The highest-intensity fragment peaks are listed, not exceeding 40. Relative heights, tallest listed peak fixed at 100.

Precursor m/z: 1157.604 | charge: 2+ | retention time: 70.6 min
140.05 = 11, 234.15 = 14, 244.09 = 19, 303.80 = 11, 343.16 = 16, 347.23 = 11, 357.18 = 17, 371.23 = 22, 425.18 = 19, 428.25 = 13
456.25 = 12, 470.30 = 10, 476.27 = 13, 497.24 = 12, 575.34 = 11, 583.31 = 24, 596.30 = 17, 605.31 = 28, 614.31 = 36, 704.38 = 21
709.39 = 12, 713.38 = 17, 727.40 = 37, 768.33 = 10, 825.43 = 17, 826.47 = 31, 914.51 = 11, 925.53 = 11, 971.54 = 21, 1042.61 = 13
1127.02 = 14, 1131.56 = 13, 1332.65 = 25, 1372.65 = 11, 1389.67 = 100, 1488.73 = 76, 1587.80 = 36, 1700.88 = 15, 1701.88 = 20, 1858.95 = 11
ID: LGGEVSALVVGSNC(+57.02)GPIVEELSK
Assignment confidence: 0.99
Elemental formula: C99H168N26O35S | Theoretical neutral mass: 2313.1886 Da | Bonds covered: 15 of 22 | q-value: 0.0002 | From protein: Electron transfer flavoprotein subunit alpha (LOC116297087, A0A6P8HXJ6)
Ion assignments:
234.15,y2
347.23,y3
476.27,y4
605.31,y5
704.38,y6
914.51,y8
971.54,y9
1131.56,y10
1332.65,y12
1389.67,y13
1488.73,y14
1587.80,y15
1700.88,y16
1858.95,y18
357.18,b4
456.25,b5
614.31,b7
727.40,b8
826.47,b9
925.53,b10
1372.65,y13-NH3
596.30,b7-H2O
709.39,b8-H2O
428.25,a5
244.09,int(GGE)
343.16,int(GGEV)
371.23,int(VSAL)
1701.88,y16 isotope

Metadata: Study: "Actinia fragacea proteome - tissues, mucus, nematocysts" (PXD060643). The origin of the sample is Actinia fragacea. Recorded for this sample: extract: SDT buffer protein extract, trypsin digest. Proteins were proteolysed with trypsin. Data were collected with HCD fragmentation on Q Exactive HF.